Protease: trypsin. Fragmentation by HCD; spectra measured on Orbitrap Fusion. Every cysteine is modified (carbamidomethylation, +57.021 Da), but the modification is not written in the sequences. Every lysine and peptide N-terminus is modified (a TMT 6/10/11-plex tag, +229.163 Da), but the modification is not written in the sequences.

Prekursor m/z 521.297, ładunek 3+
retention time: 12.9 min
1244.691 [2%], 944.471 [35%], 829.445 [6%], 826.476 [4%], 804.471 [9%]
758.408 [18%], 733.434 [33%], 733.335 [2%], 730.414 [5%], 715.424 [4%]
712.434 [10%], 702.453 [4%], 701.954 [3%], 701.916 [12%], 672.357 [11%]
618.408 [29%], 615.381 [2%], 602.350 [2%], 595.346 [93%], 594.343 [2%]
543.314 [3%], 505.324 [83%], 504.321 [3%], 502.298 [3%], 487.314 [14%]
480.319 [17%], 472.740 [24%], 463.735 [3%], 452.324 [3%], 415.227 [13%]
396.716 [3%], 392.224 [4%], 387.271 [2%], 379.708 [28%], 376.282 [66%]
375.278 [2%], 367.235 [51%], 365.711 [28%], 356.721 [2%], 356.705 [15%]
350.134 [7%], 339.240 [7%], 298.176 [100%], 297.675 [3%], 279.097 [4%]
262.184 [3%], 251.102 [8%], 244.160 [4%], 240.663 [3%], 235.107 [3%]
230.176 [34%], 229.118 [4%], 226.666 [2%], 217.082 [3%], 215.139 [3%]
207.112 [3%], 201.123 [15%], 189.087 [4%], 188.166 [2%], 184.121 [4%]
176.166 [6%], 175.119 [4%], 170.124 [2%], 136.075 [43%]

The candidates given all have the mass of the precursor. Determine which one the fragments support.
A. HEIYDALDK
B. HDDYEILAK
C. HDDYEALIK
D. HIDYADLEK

(D)
The matched b and y ions number 3 for A, 3 for B, 3 for C and 17 for D.

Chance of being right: 99%
Fragment assignments:
Imm-Y 136.075
b1++ 184.121
int(ID-CO) 201.123
int(YA-CO) 207.112
int(ID) 229.118
int(YA) 235.107
b2++ 240.663
y2-H2O++ 244.160
b3++ 298.176
a1 339.240
b1 367.235
y1 376.282
b4++ 379.708
b5++ 415.227
a2 452.324
b6-H2O++ 463.735
b6++ 472.740
b2 480.319
y2-H2O 487.314
y2 505.324
b3 595.346
y3 618.408
y4-H2O 715.424
a4 730.414
y4 733.434
b4 758.408
y5 804.471
b5 829.445
b6 944.471